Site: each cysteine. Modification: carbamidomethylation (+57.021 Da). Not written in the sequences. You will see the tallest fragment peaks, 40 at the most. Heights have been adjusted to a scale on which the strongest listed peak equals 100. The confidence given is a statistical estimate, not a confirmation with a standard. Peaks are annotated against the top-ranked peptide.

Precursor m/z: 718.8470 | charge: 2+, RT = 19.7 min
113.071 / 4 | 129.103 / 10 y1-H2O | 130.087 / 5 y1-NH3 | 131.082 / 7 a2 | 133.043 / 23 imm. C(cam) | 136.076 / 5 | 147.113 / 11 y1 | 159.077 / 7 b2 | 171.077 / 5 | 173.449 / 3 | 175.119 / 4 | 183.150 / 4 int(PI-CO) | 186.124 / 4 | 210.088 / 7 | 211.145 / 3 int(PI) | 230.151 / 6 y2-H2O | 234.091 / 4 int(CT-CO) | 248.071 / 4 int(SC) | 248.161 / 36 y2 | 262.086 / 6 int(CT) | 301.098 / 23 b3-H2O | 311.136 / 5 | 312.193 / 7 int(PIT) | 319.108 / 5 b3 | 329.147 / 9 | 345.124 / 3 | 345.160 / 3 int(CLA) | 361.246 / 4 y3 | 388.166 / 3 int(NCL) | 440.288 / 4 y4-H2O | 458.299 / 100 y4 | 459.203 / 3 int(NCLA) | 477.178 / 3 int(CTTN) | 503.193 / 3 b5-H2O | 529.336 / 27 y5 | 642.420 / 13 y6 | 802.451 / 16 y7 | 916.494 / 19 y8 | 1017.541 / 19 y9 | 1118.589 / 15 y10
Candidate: ASCTTNCLAPITK (confidence 0.99)
Mods: only the fixed ones
Chemical formula: C58H101N17O21S2
Error: -0.3 ppm
Intensity explained: 89%
Backbone bonds with an ion: 11 of 12
Precursor neutral mass: 1435.679 Da
Specificity: one end was not made by the enzyme

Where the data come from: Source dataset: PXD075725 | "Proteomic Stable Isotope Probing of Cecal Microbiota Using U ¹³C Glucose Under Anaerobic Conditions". The sample: organism: mouse cecal microbiota; treatment: 100% U-13C glucose labelling; medium: deoxygenated M9 medium with 0.3 g/L sodium thioglycolate; setting: anaerobic incubation. The proteins had been digested by trypsin. Which instrument and fragmentation? Orbitrap Fusion Lumos and HCD.